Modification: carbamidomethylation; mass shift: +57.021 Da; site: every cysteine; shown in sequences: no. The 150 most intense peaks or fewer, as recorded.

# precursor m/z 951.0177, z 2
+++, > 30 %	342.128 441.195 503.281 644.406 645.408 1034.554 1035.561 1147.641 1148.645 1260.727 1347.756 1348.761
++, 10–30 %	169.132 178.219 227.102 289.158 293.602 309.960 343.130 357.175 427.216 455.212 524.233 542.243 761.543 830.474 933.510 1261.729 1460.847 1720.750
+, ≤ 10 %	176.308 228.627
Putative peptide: VPEDISIIGFADGILASR[Dimethyl]
Assignment confidence: 0.35
Neutral mass: 1900.021 Da
Fragment annotation: 644.406 y6; 830.474 y8; 1034.554 y10; 1147.641 y11; 1260.727 y12; 1347.756 y13; 1460.847 y14; 441.195 b4; 169.132 a2; 227.102 internal-PE; 342.128 internal-PED; 357.175 internal-ADGI; 455.212 internal-PEDI; 542.243 internal-PEDIS; 343.130 internal-PED isotope; 645.408 y6 isotope; 1035.561 y10 isotope; 1148.645 y11 isotope; 1261.729 y12 isotope; 1348.761 y13 isotope

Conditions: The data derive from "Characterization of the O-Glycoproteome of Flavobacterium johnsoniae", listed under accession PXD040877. Source species: Flavobacterium johnsoniae UW101. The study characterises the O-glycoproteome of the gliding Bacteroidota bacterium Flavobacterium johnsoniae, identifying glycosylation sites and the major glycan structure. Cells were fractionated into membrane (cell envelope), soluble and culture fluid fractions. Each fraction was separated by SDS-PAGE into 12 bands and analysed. The enzyme used for digestion was trypsin. Acquired on Orbitrap Fusion Lumos.